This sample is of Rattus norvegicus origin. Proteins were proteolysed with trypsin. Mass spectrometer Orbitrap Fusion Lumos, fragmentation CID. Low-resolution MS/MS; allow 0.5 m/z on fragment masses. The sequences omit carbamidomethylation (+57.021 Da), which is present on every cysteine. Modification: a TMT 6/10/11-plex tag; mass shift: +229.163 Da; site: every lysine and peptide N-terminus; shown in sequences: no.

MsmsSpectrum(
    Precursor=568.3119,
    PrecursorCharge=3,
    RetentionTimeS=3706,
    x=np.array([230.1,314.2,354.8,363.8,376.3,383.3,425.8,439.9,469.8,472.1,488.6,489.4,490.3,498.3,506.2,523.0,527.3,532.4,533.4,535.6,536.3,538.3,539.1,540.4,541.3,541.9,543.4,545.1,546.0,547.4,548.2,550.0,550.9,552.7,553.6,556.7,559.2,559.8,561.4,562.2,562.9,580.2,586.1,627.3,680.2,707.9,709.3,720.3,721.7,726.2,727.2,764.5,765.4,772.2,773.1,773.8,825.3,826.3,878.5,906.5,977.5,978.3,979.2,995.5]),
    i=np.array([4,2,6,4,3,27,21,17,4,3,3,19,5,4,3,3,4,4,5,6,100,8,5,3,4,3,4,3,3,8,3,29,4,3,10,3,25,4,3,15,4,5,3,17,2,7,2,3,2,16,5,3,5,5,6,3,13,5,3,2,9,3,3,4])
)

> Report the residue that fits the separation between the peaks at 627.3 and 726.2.
Subtraction gives 98.9, which matches the residue mass of valine (V) (99.1).

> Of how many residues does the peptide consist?
Residue count: 14.

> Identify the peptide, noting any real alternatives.
HNVQGIVVSNHGGR
Conf.: 99%

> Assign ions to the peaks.
383.3: b5^2+, 489.4: b7^2+, 627.3: y6, 439.9: b6^2+, 726.2: y7, 825.3: y8, 553.6: y11-NH3^2+ or y11-H2O^2+, 977.5: b7, 707.9: b11^2+, 727.2: y7 iso1, 826.3: y8 iso1, 580.2: b3, 765.4: b5, 469.8: y9^2+, 995.5: y10, 498.3: y10^2+, 978.3: b7 iso1, 878.5: b6

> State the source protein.
2-Hydroxyacid oxidase 2 (Hao2, Q07523), residues 238 to 251.

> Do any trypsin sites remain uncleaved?
There are none.